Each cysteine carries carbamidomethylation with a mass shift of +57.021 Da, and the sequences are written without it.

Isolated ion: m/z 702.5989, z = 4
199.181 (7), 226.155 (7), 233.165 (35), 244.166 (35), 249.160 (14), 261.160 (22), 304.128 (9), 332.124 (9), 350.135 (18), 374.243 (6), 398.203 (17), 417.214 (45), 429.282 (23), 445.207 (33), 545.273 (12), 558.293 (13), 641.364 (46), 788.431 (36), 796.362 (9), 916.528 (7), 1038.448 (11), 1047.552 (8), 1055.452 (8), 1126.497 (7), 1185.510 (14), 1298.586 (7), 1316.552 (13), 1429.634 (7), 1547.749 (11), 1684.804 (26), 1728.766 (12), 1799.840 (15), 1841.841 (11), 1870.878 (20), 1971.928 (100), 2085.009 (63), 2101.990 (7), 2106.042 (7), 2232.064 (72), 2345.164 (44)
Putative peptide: EGYILFITADHGNAEEMKFPDGKPK [99%]
Mods: none | Calculated mass: 2806.3636 Da | Precursor mass error: +1.0 ppm | Cleavages seen: 14 of 24 | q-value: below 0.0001 | Source protein: 2,3-bisphosphoglycerate-independent phosphoglycerate mutase (SMACR_03693, A0A8S9A4J1) | Residues: 439-463 | Organism: Sordaria macrospora
Fragment matches: y2-H2O (226.16); LF-CO internal (233.17); y2 (244.17); LF internal (261.16); b3-H2O (332.12); b3 (350.14); ILF internal (374.24); PDGK internal (398.20); y4 (429.28); b4-H2O (445.21); b5-H2O (558.29); y6 (641.36); y7 (788.43); y8 (916.53); y14 (1547.75); y15 (1684.80); y16 (1799.84); y17 (1870.88); y18 (1971.93); y19 (2085.01); y20 (2232.06); y21 (2345.16)

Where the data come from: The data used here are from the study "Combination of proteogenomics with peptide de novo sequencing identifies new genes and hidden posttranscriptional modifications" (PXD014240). The sample comes from Sordaria macrospora. Digestion protease: trypsin.